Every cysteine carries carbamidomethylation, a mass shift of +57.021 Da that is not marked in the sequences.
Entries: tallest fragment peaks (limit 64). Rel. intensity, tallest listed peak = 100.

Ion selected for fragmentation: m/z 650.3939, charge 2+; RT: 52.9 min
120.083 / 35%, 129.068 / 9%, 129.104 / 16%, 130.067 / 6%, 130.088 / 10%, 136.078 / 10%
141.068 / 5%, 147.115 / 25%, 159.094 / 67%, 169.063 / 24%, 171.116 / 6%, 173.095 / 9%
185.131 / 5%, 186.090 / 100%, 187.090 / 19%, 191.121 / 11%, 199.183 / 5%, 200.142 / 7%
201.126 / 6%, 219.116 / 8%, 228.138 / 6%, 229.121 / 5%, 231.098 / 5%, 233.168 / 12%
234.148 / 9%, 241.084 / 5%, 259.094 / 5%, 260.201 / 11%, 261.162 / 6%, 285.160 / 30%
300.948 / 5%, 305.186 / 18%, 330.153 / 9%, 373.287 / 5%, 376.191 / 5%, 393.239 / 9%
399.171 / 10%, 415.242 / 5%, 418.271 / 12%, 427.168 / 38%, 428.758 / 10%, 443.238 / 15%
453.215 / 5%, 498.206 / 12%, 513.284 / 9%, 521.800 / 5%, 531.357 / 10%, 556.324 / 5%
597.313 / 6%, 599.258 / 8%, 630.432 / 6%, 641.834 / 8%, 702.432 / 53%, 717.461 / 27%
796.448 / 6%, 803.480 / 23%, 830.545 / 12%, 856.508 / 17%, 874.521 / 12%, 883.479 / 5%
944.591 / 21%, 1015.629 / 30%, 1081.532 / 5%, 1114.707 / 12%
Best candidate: GQVANLSVLIASK
Match confidence: 0.99
Modified residues: none; Molecular formula: C57H102N16O18; Calculated mass: 1298.7558 Da; Precursor mass error: +13.4 ppm; Matched intensity: 40%; Bonds covered: 11 of 12; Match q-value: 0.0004
Peak assignments:
mz,ion
147.115,y1 +K
234.148,y2 +S
305.186,y3 +A
418.271,y4 +I
531.357,y5 +L
630.432,y6 +V
717.461,y7 +S
830.545,y8 +L
944.591,y9 +N
1015.629,y10 +A
1114.707,y11 +V
186.090,b2 +GQ
285.160,b3 +V
129.104,y1-H2O
130.088,y1-NH3
169.063,b2-NH3
453.215,b5-NH3

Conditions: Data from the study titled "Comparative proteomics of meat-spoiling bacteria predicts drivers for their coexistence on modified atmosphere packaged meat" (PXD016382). Sample details: material: bacterial cells; medium: meat simulation medium; time: exponential growth phase. The sample was digested using trypsin. Mass spectrometer: Q Exactive HF-X. Fragmentation method: HCD.